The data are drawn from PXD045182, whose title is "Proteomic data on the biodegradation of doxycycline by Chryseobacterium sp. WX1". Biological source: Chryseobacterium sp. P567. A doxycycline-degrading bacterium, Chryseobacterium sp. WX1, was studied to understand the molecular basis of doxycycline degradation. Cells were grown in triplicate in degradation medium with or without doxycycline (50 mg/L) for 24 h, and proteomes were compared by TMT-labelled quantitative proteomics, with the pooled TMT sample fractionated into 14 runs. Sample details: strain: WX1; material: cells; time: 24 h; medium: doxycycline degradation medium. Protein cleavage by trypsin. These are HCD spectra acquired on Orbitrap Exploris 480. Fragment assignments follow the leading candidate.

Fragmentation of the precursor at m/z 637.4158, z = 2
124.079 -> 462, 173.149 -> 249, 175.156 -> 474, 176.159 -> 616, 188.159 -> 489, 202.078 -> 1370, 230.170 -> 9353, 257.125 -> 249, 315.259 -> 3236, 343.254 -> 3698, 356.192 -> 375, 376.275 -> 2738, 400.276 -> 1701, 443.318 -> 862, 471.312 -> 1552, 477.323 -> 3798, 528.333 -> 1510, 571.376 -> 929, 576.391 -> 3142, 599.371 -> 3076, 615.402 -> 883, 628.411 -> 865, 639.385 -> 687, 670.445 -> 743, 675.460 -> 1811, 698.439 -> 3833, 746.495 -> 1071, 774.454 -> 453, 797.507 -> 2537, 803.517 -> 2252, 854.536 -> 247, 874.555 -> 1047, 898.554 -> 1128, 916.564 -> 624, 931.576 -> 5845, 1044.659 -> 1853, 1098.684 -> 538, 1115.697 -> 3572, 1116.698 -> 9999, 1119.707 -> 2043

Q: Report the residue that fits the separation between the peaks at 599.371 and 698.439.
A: The difference is 99.068, which corresponds to valine (V), residue mass 99.068.

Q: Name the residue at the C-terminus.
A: Lysine (K).

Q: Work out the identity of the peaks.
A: 376.275 is y1, 477.323 is y2, 576.391 is y3, 675.460 is y4, 746.495 is y5, 803.517 is y6, 874.555 is y7, 931.576 is y8, 343.254 is b1, 400.276 is b2, 471.312 is b3, 528.333 is b4, 599.371 is b5, 698.439 is b6, 797.507 is b7, 898.554 is b8, 315.259 is a1, 443.318 is a3, 571.376 is a5, 670.445 is a6, 628.411 is precursor-H2O++, 257.125 is GAGA internal, 230.170 is tag ion

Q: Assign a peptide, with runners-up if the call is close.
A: [TMT6plex]-IGAGAVVTK[TMT6plex]
Probability correct: 99%

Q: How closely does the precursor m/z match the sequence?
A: Theoretical m/z 637.4158; mass error -0.1 ppm.